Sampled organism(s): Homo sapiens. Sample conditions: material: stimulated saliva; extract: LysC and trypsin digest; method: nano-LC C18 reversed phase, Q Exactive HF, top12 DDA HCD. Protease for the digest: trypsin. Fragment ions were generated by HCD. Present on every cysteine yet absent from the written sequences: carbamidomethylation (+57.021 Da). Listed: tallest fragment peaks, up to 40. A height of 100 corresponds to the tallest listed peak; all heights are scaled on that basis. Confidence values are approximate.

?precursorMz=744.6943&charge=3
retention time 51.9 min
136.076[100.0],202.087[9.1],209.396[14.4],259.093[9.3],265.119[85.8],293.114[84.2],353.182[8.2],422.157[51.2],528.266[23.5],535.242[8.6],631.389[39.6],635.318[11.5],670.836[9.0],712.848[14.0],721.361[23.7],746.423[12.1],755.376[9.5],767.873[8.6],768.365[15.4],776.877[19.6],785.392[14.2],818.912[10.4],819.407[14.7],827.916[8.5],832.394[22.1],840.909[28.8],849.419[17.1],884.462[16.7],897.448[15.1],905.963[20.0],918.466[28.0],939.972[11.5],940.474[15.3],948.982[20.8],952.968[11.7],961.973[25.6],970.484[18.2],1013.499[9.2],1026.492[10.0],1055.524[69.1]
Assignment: YEELQQTAGR[+0.9840]HGDDLRNTK, almost certain, 98%
Molecular formula: C92H146N30O35
Monoisotopic mass: 2231.0567 Da
Share of listed intensity explained: 78%
Backbone bonds with an ion: 11 of 18
Order not shown by the fragments: Y1-E2, G9-R10, G12-D13, L15-K19
Peak identities: immonium Y at 136.076, a2 at 265.119, b2 at 293.114, y9 at 1055.524, b3 at 422.157, y5 at 631.389, y15-NH3²⁺ at 840.909, y8 at 918.466, y17-NH3²⁺ at 961.973, y13²⁺ at 721.361, y9²⁺ at 528.266, y16²⁺ at 905.963, y14-NH3²⁺ at 776.877, y17²⁺ at 970.484, y15²⁺ at 849.419, y16-NH3²⁺ at 897.448, y14²⁺ at 785.392, y13-NH3²⁺ at 712.848, y6 at 746.423, y11²⁺ at 635.318, y18-NH3²⁺ at 1026.492, int. EE at 259.093, y12²⁺ at 670.836, b4 at 535.242